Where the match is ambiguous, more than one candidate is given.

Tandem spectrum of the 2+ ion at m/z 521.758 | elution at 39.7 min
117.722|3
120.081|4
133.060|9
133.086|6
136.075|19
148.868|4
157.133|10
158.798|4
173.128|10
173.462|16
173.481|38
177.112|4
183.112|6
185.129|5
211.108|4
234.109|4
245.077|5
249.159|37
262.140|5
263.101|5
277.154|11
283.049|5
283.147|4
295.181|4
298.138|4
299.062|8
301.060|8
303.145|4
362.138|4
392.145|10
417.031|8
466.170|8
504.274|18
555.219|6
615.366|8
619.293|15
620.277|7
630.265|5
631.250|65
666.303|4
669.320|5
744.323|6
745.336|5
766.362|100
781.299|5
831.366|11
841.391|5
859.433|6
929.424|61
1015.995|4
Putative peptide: IYFDELDK
Assignment confidence: very high, 99%
Modifications: none | Calculated monoisotopic mass: 1041.5019 Da | Explained intensity: 44% | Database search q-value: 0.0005 | Protein: Glutathione synthetase (gsa1, B6K0F8) | Position in protein: 263-270 | Species: Schizosaccharomyces japonicus | Stretches of unproven order: D4-L6, D7-K8
Peak identities: 120.081 imm(F); 136.075 imm(Y); 245.077 internal DE; 249.159 a2; 262.140 y2; 263.101 internal FD; 277.154 b2; 392.145 internal FDE; 619.293 y5; 766.362 y6; 929.424 y7

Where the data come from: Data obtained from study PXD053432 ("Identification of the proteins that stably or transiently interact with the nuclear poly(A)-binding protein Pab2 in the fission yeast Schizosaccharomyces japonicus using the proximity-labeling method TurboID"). Species sampled: Schizosaccharomyces japonicus. Proteins were proteolysed with trypsin. Acquisition details: instrument Orbitrap Fusion, fragmentation HCD.